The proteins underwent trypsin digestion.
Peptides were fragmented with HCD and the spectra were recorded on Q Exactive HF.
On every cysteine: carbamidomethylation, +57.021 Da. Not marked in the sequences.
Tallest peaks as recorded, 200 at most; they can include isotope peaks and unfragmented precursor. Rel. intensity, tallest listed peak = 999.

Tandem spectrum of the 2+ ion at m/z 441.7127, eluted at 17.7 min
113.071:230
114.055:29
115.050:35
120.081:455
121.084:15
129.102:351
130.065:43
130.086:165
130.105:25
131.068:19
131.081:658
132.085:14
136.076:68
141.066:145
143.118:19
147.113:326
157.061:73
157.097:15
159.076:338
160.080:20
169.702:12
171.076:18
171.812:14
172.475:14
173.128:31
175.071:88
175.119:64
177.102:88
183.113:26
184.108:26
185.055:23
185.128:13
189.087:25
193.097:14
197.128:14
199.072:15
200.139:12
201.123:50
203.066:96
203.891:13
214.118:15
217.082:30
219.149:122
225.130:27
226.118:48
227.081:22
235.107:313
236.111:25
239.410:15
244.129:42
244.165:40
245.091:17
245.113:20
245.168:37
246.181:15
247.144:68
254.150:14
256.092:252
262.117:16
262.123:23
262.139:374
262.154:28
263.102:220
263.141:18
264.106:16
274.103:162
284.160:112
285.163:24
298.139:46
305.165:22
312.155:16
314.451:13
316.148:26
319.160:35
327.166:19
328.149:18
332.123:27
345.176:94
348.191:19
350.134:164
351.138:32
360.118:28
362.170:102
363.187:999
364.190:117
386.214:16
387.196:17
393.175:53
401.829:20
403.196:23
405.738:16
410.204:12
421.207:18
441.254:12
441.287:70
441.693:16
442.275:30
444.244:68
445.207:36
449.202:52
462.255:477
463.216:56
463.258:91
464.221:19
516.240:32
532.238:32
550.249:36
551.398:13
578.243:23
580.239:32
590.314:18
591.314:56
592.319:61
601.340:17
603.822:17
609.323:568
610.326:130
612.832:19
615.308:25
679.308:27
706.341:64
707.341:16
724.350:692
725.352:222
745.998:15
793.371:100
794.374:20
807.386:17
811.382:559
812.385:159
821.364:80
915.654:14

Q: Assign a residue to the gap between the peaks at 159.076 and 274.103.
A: The gap amounts to 115.027; the matching residue is aspartate (D) at residue mass 115.027.

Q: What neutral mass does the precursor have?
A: From (m/z − 1.00728) × 2 we get 881.411 Da.

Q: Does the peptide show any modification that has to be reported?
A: No, none to report.

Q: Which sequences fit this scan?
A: ASDFVTDK, confident, 99%

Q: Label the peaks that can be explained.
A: 120.08 [imm F] | 121.08 [imm F isotope] | 129.10 [y(1)-H2O] | 130.09 [y(1)-NH3] | 130.11 [y(1)-H2O isotope] | 131.08 [a(2)] | 132.09 [a(2) isotope] | 141.07 [b(2)-H2O] | 147.11 [y(1)] | 159.08 [b(2)] | 160.08 [b(2) isotope] | 173.13 [internal VT-CO] | 175.07 [internal SD-CO] | 183.11 [internal VT-H2O] | 185.06 [internal SD-H2O] | 189.09 [internal TD-CO] | 199.07 [internal TD-H2O] | 201.12 [internal VT] | 203.07 [internal SD] | 217.08 [internal TD] | 219.15 [internal FV-CO] | 235.11 [internal DF-CO] | 236.11 [internal DF-CO isotope] | 244.13 [y(2)-H2O] | 245.11 [y(2)-NH3] | 247.14 [internal FV] | 256.09 [b(3)-H2O] | 262.14 [y(2)] | 263.10 [internal DF] | 263.14 [y(2) isotope] | 264.11 [internal DF isotope] | 274.10 [b(3)] | 298.14 [internal VTD-H2O] | 305.17 [y(5)++] | 316.15 [internal VTD] | 332.12 [internal SDF-H2O] | 345.18 [y(3)-H2O] | 348.19 [internal FVT] | 350.13 [internal SDF] | 351.14 [internal SDF isotope] | 362.17 [internal DFV] | 363.19 [y(3)] | 364.19 [y(3) isotope] | 444.24 [y(4)-H2O] | 449.20 [internal SDFV] | 462.26 [y(4)] | 463.22 [internal DFVT] | 463.26 [y(4) isotope] | 464.22 [internal DFVT isotope] | 591.31 [y(5)-H2O] | 609.32 [y(5)] | 610.33 [y(5) isotope] | 706.34 [y(6)-H2O] | 707.34 [y(6)-H2O isotope] | 724.35 [y(6)] | 725.35 [y(6) isotope] | 793.37 [y(7)-H2O] | 794.37 [y(7)-H2O isotope] | 811.38 [y(7)] | 812.39 [y(7) isotope]

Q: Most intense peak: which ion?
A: The ion y(3) accounts for m/z 363.187: the last 3 residues (TDK), charge 1+.

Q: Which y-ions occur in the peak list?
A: y1, y2, y3, y4, y5, y6 and y7.